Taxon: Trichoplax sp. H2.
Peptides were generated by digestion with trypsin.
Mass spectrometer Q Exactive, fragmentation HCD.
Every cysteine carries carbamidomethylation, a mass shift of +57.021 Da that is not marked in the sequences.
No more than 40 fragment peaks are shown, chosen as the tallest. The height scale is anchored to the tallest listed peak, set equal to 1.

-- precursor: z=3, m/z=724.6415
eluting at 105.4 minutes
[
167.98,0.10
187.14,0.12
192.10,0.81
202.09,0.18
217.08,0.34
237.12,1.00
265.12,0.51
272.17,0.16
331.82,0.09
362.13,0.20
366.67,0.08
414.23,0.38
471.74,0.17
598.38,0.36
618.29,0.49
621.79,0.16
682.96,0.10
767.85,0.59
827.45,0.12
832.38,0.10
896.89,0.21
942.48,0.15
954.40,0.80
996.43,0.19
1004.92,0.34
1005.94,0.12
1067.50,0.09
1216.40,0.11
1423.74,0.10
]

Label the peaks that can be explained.
y2 at 272.17 | y5 at 598.38 | y8 at 827.45 | y8(2+) at 414.23 | y9 at 942.48 | y9(2+) at 471.74 | y12(2+) at 621.79 | y14(2+) at 767.85 | y15(2+) at 832.38 | y16(2+) at 896.89 | y17(2+) at 954.40 | y18(2+) at 1004.92 | b2 at 265.12 | y18-NH3(2+) at 996.43 | b3-H2O at 362.13 | a2 at 237.12 | TD internal at 217.08

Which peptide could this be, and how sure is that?
YTDEEYENADDGGDIGRPR
Confidence: 99%

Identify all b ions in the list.
b2.

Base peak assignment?
The peak at m/z 237.12 is a2: the first 2 residues (YT), charge 1+, minus CO.